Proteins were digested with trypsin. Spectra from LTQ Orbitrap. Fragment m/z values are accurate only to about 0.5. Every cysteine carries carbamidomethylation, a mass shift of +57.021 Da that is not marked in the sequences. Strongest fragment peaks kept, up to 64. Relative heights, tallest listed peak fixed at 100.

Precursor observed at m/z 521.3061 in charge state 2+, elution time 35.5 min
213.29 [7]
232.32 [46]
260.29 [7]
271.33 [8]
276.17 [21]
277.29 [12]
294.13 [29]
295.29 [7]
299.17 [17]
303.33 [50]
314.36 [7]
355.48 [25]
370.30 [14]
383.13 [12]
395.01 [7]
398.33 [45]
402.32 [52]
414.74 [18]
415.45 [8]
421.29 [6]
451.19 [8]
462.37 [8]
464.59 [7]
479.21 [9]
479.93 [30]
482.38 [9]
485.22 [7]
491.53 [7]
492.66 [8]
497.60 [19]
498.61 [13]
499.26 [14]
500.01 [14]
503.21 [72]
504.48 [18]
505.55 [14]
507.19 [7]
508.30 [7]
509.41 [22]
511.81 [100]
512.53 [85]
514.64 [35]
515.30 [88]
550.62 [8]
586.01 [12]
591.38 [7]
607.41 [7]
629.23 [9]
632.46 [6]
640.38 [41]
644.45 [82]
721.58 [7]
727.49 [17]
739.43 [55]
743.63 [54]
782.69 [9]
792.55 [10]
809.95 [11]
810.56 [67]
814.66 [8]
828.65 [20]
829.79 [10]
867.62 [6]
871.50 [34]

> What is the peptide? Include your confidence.
1. GLGAVELVAGR (high, 99%)

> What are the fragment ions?
232.32 -> y2, 271.33 -> a4, 299.17 -> b4, 303.33 -> y3, 398.33 -> b5, 402.32 -> y4, 509.41 -> b6-H2O, 512.53 -> p-H2O 2+, 515.30 -> y5, 640.38 -> b7, 644.45 -> y6, 721.58 -> b8-H2O, 739.43 -> b8, 743.63 -> y7, 792.55 -> b9-H2O, 810.56 -> b9, 814.66 -> y8, 867.62 -> b10, 871.50 -> y9

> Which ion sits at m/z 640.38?
At m/z 640.38: b7, corresponding to the first 7 residues (GLGAVEL), charge 1+.

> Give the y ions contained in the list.
y2, y3, y4, y5, y6, y7, y8 and y9.

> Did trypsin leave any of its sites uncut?
No missed cleavages.